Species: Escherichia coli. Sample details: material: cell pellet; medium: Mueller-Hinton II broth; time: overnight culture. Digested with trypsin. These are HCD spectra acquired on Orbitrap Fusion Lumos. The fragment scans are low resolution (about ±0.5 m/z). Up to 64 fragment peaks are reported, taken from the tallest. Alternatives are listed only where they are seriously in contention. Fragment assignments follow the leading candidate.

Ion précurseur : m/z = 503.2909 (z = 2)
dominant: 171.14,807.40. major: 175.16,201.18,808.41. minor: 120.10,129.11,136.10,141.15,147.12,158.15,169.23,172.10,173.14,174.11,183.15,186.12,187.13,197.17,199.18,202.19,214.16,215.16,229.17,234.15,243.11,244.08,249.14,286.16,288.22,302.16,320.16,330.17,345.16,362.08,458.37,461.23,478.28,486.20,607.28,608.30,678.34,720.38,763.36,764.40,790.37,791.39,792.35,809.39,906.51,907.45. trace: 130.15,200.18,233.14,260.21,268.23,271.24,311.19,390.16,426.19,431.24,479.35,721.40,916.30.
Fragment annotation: y_1 = 175.16, y_2 = 288.22, y_3 = 478.28, y_4 = 607.28, y_5 = 720.38, y_6 = 807.40, y_7 = 906.51, b_2 = 199.18, b_3 = 286.16, y_1-17 = 158.15, y_2-17 = 271.24, y_3-17 = 461.23, y_6-17 = 790.37, b_3-18 = 268.23, a_2 = 171.14, y_3 13C = 479.35, y_4 13C = 608.30, y_5 13C = 721.40, y_6 13C = 808.41, y_7 13C = 907.45
Sequences that fit:
#1 VVSIEW(kyn)LR, probability 90%
PTMs: oxidation to kynurenine on W6
Theoretical neutral mass: 1004.5655 Da
Precursor mass error: +1.8 ppm
Explained intensity: 51%
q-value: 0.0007
Measured neutral mass: 1004.567 Da